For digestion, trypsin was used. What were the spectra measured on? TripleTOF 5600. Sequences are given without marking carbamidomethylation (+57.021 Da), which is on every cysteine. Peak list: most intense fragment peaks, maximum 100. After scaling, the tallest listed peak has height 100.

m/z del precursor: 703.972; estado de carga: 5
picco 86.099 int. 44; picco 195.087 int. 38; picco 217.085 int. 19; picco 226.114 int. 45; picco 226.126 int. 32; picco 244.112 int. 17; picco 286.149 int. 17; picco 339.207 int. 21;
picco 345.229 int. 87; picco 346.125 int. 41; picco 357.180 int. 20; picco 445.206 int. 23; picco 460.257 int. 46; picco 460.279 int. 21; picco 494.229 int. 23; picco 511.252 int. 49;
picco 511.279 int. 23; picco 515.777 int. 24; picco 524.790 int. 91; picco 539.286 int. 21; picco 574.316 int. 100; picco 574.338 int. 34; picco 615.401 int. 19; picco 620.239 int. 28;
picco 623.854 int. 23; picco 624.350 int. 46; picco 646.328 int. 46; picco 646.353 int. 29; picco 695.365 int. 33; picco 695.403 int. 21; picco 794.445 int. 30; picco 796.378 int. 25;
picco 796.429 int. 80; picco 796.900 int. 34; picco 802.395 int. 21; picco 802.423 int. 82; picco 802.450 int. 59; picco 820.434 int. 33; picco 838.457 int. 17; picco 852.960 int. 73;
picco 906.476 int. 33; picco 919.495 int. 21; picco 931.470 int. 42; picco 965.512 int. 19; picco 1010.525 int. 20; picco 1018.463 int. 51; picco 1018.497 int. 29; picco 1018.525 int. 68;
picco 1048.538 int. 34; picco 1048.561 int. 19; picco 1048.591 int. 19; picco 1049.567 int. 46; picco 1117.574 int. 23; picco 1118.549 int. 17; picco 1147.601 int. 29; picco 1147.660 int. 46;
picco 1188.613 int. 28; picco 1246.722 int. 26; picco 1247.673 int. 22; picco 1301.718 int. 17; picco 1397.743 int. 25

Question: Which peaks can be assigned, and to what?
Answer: 574.316 b11^2; 524.790 b10^2; 345.229 y3; 802.423 y7; 796.429 b15^2; 852.960 b16^2; 802.450 b8-H2O; 511.252 internal-PQLGD; 460.257 y4; 646.328 y5; 86.099 immonium L/I; 931.470 y8; 346.125 internal-TED; 195.087 b2; 906.476 y17^2; 820.434 b8; 1018.497 y9; 1147.601 b11; 1188.613 y11; 1246.722 b12; 515.777 b10-H2O^2; 623.854 b12^2; 1117.574 y10; 339.207 internal-LPQ; 919.495 b9; 357.180 internal-GDLA; 1048.561 b10; 217.085 internal-SE; 965.512 b18^2; 244.112 internal-GW; 1301.718 y12

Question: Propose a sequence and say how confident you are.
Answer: GHSTRPLAVEVVTEDLPQLGDLAVSEVGWDGLR
Conf.: 98%

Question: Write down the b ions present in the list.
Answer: b2, b8, b9, b10, b11, b12, b15, b16 and b18.

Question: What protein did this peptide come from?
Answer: Tenascin (TNC, P24821), residues 1332 to 1364.

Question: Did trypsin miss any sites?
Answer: Missed cleavages: none.

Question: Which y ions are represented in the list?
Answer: y3, y4, y5, y7, y8, y9, y10, y11, y12 and y17.